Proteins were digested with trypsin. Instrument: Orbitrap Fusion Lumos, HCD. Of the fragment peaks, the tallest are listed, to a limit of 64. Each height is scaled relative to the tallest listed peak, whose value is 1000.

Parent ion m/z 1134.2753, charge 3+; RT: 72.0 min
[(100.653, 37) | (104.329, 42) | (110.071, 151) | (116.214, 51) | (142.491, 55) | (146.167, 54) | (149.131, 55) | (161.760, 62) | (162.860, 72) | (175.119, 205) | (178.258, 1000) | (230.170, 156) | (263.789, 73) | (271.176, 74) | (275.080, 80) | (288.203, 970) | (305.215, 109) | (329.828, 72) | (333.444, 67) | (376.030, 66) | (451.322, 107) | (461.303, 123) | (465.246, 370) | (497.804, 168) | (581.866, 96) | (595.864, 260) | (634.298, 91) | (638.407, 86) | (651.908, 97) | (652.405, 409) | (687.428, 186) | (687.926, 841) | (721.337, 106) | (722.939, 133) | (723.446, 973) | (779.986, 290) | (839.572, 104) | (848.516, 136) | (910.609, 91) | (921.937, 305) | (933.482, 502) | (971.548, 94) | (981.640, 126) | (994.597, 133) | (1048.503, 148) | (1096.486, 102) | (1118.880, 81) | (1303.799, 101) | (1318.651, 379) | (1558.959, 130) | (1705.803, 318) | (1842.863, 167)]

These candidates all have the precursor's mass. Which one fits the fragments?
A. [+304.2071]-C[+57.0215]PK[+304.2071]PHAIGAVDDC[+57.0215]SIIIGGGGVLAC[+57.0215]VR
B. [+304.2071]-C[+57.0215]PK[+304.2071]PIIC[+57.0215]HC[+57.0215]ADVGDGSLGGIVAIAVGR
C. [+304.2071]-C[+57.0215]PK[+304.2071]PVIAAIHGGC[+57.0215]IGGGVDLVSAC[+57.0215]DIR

Option: C; peptide: [+304.2071]-C[+57.0215]PK[+304.2071]PVIAAIHGGC[+57.0215]IGGGVDLVSAC[+57.0215]DIR. How many b and y ions does each candidate match? 4 for A, 4 for B and 21 for C.

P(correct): 99%
Fragment annotation: 110.071 (imm H), 175.119 (y1), 271.176 (y2-17), 275.080 (int GGC[+57.0215]), 288.203 (y2), 305.215 (cleaved tag), 465.246 (b1), 497.804 (b3^2+), 595.864 (b5^2+), 634.298 (y5), 652.405 (b6^2+), 687.926 (b7^2+), 721.337 (y6), 723.446 (b8^2+), 779.986 (b9^2+), 839.572 (int PK[+304.2071]PVI), 848.516 (b10^2+), 910.609 (int PK[+304.2071]PVIA), 921.937 (y18^2+), 933.482 (y8), 994.597 (b3), 1048.503 (y9), 1303.799 (b6), 1318.651 (y13), 1558.959 (b9), 1705.803 (y17), 1842.863 (y18)